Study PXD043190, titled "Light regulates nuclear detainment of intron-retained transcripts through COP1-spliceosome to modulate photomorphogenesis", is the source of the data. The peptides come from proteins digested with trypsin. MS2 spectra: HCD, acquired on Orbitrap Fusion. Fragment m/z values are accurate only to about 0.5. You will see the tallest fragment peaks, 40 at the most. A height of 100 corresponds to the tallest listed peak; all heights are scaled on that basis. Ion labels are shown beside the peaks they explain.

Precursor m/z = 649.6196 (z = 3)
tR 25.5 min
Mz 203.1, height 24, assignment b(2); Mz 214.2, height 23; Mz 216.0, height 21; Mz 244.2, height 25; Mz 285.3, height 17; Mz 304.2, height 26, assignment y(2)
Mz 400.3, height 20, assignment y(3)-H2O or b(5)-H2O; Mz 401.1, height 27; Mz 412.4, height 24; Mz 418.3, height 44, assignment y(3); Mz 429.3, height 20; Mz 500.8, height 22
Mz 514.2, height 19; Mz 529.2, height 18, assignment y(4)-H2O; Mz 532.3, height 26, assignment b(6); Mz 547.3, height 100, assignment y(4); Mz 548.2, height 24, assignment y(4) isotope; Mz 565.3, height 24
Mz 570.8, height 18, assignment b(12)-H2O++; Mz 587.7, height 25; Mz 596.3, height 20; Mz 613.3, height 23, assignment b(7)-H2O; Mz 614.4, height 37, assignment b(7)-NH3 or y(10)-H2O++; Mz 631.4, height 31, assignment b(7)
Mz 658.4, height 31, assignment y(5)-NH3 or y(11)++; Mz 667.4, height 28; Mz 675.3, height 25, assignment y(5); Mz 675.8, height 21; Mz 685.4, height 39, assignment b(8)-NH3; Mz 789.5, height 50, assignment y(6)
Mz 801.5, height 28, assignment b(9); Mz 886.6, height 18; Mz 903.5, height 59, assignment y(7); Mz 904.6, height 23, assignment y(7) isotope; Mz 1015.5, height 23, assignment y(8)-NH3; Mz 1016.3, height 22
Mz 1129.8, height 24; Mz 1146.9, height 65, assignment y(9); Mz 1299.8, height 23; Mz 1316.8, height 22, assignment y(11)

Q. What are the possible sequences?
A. SDSGANVAVNENNQENER [very strong]

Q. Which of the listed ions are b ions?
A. b2, b6, b7 and b9.